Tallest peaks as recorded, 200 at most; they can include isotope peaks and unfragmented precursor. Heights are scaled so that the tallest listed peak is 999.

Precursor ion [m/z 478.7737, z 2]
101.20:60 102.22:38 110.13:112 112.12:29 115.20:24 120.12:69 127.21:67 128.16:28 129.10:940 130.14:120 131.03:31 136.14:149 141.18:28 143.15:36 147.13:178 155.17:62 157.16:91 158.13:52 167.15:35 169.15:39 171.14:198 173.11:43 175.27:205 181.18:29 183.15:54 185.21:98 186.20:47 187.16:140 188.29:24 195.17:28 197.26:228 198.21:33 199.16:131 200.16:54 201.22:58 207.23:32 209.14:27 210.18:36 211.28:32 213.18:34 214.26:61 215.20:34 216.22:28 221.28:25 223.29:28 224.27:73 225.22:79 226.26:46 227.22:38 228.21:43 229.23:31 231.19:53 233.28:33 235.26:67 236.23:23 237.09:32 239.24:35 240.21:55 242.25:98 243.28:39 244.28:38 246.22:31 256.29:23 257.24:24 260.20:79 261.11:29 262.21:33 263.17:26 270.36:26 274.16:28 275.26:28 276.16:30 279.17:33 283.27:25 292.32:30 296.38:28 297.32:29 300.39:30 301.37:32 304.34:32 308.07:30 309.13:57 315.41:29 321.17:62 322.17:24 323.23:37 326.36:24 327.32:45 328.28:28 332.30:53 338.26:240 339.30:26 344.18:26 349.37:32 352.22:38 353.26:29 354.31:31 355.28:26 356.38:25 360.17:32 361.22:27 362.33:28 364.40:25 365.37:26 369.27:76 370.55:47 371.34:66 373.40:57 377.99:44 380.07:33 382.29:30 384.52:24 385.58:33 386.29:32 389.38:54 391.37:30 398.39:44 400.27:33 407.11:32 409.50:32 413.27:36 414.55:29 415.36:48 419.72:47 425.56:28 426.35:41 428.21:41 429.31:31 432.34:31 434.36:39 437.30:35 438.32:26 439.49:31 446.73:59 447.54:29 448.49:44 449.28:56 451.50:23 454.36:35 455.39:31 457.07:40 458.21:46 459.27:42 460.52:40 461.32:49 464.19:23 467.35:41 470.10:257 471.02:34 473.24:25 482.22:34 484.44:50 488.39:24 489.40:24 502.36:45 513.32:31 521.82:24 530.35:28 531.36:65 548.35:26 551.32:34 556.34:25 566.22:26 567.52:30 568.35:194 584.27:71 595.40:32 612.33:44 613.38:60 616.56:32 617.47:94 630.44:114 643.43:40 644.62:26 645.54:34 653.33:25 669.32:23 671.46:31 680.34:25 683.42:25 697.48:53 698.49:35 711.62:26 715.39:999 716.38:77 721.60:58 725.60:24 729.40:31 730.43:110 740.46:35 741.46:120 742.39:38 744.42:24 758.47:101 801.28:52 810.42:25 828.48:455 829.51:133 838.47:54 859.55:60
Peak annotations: 147.13 [y1 +K] | 260.20 [y2 +L] | 502.36 [y4 +EI] | 630.44 [y5 +Q] | 758.47 [y6 +Q] | 829.51 [y7 +A] | 199.16 [b2 +(+26.02)-TA] | 584.27 [b5 +QQE] | 810.42 [b7 +IL] | 129.10 [y1-H2O] | 242.25 [y2-H2O] | 741.46 [y6-NH3] | 309.13 [b3-H2O] | 171.14 [a2] | 470.10 [p-H2O++] | 742.39 [y6-NH3 iso1]
Proposed sequence: (+26.02)-TAQQEILK, probability 0.85; or something unlisted, probability 0.15
Modified residues: an acetaldehyde adduct on the N-terminus; Precursor error: -1.0 ppm; Matched intensity: 21%; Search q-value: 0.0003; Order not fixed by the main ion series: none

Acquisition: Organism: Salmonella phage SPN3US. Sample conditions: material: cells; medium: M9CA medium with glucose. Digestion enzyme: trypsin. Spectra were acquired on Orbitrap Fusion Lumos. Fragment tolerance: 0.5 m/z.